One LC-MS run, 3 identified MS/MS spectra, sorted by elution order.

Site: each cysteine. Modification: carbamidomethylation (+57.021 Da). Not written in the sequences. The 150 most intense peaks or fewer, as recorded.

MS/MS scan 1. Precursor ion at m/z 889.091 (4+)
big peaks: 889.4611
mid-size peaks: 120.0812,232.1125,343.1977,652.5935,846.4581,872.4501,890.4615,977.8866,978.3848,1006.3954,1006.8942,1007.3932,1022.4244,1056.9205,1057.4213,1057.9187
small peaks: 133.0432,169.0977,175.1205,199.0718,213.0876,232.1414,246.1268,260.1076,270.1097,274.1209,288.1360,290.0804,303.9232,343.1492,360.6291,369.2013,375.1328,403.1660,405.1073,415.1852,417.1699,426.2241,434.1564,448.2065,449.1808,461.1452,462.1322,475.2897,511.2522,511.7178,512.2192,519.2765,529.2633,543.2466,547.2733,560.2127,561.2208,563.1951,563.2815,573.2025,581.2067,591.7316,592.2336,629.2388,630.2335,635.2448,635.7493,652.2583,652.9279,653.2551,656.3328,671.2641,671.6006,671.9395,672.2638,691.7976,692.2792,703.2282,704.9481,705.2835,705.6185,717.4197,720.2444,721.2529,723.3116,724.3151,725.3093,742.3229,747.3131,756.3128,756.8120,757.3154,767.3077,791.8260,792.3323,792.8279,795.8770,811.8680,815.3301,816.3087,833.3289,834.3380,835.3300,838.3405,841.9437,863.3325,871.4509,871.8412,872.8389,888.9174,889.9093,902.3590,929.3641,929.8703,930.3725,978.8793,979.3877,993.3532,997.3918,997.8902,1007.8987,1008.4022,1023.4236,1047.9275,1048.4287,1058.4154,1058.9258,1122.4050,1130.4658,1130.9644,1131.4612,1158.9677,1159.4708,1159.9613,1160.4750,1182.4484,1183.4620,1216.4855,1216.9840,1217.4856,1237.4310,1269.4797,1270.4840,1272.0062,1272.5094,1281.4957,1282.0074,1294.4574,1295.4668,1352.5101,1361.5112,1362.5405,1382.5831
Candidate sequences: {"CVDGQCICEDGFTGPDCAELSCPSDCHGHGR": "99%"}
Modifications: only the fixed ones | Monoisotopic mass: 3552.3316 Da | Intensity explained: 58% | Protein match: Tenascin (Tnc, Q80YX1) | Protein positions: 511-541 | Residues the ladder does not order: C1-V2, G4-Q5, P23-S24
Labelled peaks: 120.0812 [immonium F], 133.0432 [a(1)], 175.1205 [y(1)], 213.0876 [int PD], 232.1125 [a(2)], 232.1414 [y(2)], 246.1268 [int CI-CO], 260.1076 [b(2)], 270.1097 [int GPD], 274.1209 [int CI], 290.0804 [int CE], 369.2013 [y(3)], 375.1328 [b(3)], 403.1660 [int ICE], 405.1073 [int CED], 426.2241 [y(4)], 434.1564 [int CIC], 461.1452 [int DGQC], 462.1322 [int CEDG], 511.7178 [y(9)++], 512.2192 [y(9)++ isotope], 560.2127 [b(5)], 561.2208 [b(5) isotope], 563.1951 [int CICE], 563.2815 [y(5)], 573.2025 [int PDCAE], 591.7316 [y(10)++], 592.2336 [y(10)++ isotope], 635.2448 [y(11)++], 635.7493 [y(11)++ isotope], 652.2583 [y(17)+++], 652.5935 [y(17)+++ isotope], 652.9279 [y(17)+++ 2nd isotope], 671.2641 [y(18)+++], 671.6006 [y(18)+++ isotope], 671.9395 [y(18)+++ 2nd isotope], 691.7976 [y(12)++], 703.2282 [b(6)-NH3], 704.9481 [y(19)+++], 705.2835 [y(19)+++ isotope], 705.6185 [y(19)+++ 2nd isotope], 720.2444 [b(6)], 721.2529 [b(6) isotope], 723.3116 [y(6)], 724.3151 [y(6) isotope], 747.3131 [y(13)-H2O++], 756.3128 [y(13)++], 756.8120 [y(13)++ isotope], 757.3154 [y(13)++ 2nd isotope], 791.8260 [y(14)++], 792.3323 [y(14)++ isotope], 792.8279 [y(14)++ 2nd isotope], 815.3301 [b(7)-H2O], 816.3087 [b(7)-NH3], 833.3289 [b(7)], 834.3380 [b(7) isotope], 838.3405 [y(7)], 863.3325 [y(15)-NH3++], 871.8412 [y(15)++], 929.3641 [y(16)++], 929.8703 [y(16)++ isotope], 930.3725 [y(16)++ 2nd isotope], 977.8866 [y(17)++], 978.3848 [y(17)++ isotope], 978.8793 [y(17)++ 2nd isotope], 979.3877 [y(17)++ 3rd isotope], 993.3532 [b(8)], 997.3918 [y(18)-H2O++], 997.8902 [y(18)-NH3++], 1006.3954 [y(18)++], 1006.8942 [y(18)++ isotope], 1007.3932 [y(18)++ 2nd isotope], 1007.8987 [y(18)++ 3rd isotope], 1022.4244 [y(9)], 1023.4236 [y(9) isotope], 1047.9275 [y(19)-H2O++], 1048.4287 [y(19)-H2O++ isotope], 1056.9205 [y(19)++], 1057.4213 [y(19)++ isotope], 1057.9187 [y(19)++ 2nd isotope], 1058.4154 [y(19)++ 3rd isotope], 1122.4050 [b(9)], 1130.4658 [y(20)++], 1130.9644 [y(20)++ isotope], 1131.4612 [y(20)++ 2nd isotope], 1158.9677 [y(21)++], 1159.4708 [y(21)++ isotope], 1182.4484 [y(10)], 1183.4620 [y(10) isotope], 1216.4855 [y(22)++], 1216.9840 [y(22)++ isotope], 1217.4856 [y(22)++ 2nd isotope], 1237.4310 [b(10)], 1269.4797 [y(11)], 1270.4840 [y(11) isotope], 1272.0062 [y(23)-H2O++], 1272.5094 [y(23)-H2O++ isotope], 1294.4574 [b(11)], 1295.4668 [b(11) isotope], 1352.5101 [y(24)-NH3++], 1382.5831 [y(12)]

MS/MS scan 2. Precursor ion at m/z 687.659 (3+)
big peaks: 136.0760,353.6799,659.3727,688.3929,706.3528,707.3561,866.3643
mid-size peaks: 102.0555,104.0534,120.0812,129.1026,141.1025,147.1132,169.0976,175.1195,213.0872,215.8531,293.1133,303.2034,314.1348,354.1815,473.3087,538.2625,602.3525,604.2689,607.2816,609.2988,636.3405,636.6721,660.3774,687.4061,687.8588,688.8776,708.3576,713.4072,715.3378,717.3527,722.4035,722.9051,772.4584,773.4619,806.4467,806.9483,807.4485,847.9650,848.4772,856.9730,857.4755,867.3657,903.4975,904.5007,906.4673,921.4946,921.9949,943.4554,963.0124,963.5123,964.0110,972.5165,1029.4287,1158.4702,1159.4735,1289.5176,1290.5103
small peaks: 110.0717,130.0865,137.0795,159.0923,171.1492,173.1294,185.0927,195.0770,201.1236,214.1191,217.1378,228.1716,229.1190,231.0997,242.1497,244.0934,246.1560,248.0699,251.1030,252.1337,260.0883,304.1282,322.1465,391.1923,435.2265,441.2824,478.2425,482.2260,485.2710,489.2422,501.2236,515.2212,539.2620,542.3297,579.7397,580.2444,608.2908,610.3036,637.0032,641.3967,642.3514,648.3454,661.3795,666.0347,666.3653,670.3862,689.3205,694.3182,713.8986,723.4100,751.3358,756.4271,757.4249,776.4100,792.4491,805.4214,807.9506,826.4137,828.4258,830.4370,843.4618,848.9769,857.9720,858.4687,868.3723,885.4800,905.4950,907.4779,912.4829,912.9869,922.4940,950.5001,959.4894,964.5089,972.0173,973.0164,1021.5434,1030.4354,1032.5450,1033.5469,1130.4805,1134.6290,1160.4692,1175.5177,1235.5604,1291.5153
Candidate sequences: {"RTGYESGDYEMLGEGLGVK": "99%"}
Modifications: none | Monoisotopic mass: 2059.9521 Da | Intensity explained: 35% | Protein match: Dynactin subunit 2 (Dctn2, Q99KJ8) | Protein positions: 78-96 | Residues the ladder does not order: R1-Y4, G15-L16, G17-V18
Labelled peaks: 102.0555 [immonium E], 104.0534 [immonium M], 129.1026 [y(1)-H2O], 130.0865 [y(1)-NH3], 136.0760 [immonium Y], 137.0795 [immonium Y isotope], 147.1132 [y(1)], 228.1716 [y(2)-H2O], 244.0934 [int GEG], 260.0883 [int SGD], 303.2034 [y(3)], 473.3087 [y(5)], 478.2425 [b(4)], 515.2212 [b(9)++], 579.7397 [b(10)++], 580.2444 [b(10)++ isotope], 602.3525 [y(6)], 607.2816 [b(5)], 608.2908 [b(5) isotope], 642.3514 [y(7)-NH3], 659.3727 [y(7)], 660.3774 [y(7) isotope], 661.3795 [y(7) 2nd isotope], 694.3182 [b(6)], 751.3358 [b(7)], 772.4584 [y(8)], 773.4619 [y(8) isotope], 866.3643 [b(8)], 867.3657 [b(8) isotope], 868.3723 [b(8) 2nd isotope], 885.4800 [y(9)-H2O], 903.4975 [y(9)], 904.5007 [y(9) isotope], 1029.4287 [b(9)], 1030.4354 [b(9) isotope], 1032.5450 [y(10)], 1033.5469 [y(10) isotope], 1130.4805 [a(10)], 1158.4702 [b(10)], 1159.4735 [b(10) isotope], 1160.4692 [b(10) 2nd isotope], 1289.5176 [b(11)], 1290.5103 [b(11) isotope], 1291.5153 [b(11) 2nd isotope]

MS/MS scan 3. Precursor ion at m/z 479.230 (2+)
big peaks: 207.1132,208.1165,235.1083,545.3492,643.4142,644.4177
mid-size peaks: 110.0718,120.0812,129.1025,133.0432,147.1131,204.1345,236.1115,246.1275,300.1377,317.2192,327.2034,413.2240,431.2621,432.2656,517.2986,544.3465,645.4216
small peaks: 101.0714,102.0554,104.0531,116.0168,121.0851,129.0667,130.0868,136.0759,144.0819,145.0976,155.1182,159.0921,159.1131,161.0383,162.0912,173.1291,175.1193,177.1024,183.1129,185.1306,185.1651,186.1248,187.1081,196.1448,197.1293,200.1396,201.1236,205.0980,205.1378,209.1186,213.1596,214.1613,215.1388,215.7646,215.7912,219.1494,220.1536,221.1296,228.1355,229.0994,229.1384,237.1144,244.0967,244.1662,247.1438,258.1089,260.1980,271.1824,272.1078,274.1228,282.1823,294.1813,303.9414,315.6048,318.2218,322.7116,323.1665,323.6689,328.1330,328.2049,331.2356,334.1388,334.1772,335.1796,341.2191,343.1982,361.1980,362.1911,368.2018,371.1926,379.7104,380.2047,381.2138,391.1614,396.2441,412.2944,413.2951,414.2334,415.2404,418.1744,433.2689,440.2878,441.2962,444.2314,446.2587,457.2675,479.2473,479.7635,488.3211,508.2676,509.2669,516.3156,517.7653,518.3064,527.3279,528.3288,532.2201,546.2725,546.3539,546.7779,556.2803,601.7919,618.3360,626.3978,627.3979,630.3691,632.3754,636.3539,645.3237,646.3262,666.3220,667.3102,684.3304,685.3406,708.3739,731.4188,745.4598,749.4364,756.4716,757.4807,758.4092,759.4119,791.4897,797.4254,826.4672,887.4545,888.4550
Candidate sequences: {"CIQDFFK": "90%"}
Modifications: only the fixed ones | Monoisotopic mass: 956.4426 Da | Intensity explained: 11% | Protein match: Translation initiation factor eIF2 assembly protein (Cdc123, Q8CII2) | Protein positions: 212-218 | Residues the ladder does not order: D4-F5
Labelled peaks: 101.0714 [immonium Q], 120.0812 [immonium F], 121.0851 [immonium F isotope], 129.1025 [y(1)-H2O], 130.0868 [y(1)-NH3], 133.0432 [a(1)], 147.1131 [y(1)], 246.1275 [a(2)], 274.1228 [b(2)], 294.1813 [y(2)], 556.2803 [y(4)], 666.3220 [y(5)-H2O], 667.3102 [y(5)-NH3], 684.3304 [y(5)], 797.4254 [y(6)]
Further peaks fit a co-eluting peptide: CKENCEGFELHFWR, 4+, precursor 478.71. Ions: 175.1193 [y(1)], 361.1980 [y(2)], 418.1744 [b(3)], 508.2676 [y(3)], 532.2201 [b(4)], 645.3237 [y(4)], 758.4092 [y(5)], 887.4545 [y(6)]

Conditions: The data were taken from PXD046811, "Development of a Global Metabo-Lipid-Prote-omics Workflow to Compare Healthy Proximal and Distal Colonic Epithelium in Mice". Sample from Mus musculus. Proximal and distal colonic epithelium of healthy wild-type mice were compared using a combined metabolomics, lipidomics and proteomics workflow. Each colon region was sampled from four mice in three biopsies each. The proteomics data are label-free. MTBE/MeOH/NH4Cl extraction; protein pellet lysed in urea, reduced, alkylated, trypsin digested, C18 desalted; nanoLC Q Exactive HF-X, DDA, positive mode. Sample conditions: genotype: wild type; health: healthy. Proteins were cut into peptides with trypsin. Instrument: Q Exactive HF-X, HCD.